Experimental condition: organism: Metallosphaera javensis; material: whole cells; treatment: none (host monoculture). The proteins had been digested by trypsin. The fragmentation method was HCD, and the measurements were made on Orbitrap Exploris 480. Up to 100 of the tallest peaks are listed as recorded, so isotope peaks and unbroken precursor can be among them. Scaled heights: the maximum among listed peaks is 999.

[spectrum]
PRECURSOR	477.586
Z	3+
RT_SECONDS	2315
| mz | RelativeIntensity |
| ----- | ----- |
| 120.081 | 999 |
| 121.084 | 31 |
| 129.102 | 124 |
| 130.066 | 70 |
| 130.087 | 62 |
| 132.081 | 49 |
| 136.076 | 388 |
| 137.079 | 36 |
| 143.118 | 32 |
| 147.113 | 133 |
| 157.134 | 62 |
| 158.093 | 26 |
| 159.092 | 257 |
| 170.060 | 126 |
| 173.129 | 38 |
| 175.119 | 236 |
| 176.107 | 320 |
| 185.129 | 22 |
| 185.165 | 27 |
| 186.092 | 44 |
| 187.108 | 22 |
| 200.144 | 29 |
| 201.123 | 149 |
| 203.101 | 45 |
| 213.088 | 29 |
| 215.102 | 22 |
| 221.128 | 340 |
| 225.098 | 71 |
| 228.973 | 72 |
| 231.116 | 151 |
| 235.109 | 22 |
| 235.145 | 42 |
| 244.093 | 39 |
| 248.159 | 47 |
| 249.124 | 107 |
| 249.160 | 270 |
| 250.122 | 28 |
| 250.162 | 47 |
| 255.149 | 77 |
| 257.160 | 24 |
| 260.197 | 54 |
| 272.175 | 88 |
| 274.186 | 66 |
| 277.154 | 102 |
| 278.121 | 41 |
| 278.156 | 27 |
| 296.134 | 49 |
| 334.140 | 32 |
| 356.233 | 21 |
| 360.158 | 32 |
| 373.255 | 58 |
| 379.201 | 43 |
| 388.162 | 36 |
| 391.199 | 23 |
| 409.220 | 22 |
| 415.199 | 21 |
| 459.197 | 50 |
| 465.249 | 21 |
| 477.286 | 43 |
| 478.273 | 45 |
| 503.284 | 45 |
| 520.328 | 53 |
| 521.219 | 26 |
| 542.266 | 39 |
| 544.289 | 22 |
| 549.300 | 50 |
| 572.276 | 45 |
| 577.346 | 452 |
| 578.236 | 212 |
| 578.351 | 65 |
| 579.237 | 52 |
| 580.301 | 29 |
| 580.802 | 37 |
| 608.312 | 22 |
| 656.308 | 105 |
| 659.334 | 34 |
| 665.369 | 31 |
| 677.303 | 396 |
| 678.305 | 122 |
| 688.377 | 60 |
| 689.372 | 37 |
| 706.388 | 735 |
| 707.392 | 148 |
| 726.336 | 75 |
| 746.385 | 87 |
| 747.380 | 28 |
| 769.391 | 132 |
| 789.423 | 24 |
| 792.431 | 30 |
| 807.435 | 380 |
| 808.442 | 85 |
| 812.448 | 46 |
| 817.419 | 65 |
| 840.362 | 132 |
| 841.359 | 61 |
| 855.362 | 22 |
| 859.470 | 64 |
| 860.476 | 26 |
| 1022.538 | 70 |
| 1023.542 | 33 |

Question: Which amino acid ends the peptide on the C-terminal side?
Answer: Lysine, written K.

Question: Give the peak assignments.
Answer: y_1-18 (129.102), y_1-17 (130.087), imm. Y (136.076), imm. Y iso1 (137.079), y_1 (147.113), a_2 (157.134), imm. W (159.092), b_2 (185.129), y_2 (260.197), b_4 (409.220), y_4 (503.284), y_9^2 (580.301), y_9^2 iso1 (580.802), y_11^2 (659.334), y_5 (689.372), y_6 (746.385), y_7 (859.470), y_7 iso1 (860.476), y_8 (1022.538), y_8 iso1 (1023.542)

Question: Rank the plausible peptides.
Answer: LASHYLGWNEIK, probability 0.99
Probably co-isolated: FTEGFVVR (2+, m/z 477.76): y_1 (175.119), b_2 (249.124), y_2 (274.186), y_3 (373.255), y_4 (520.328), y_5 (577.346), y_6 (706.388), y_7 (807.435)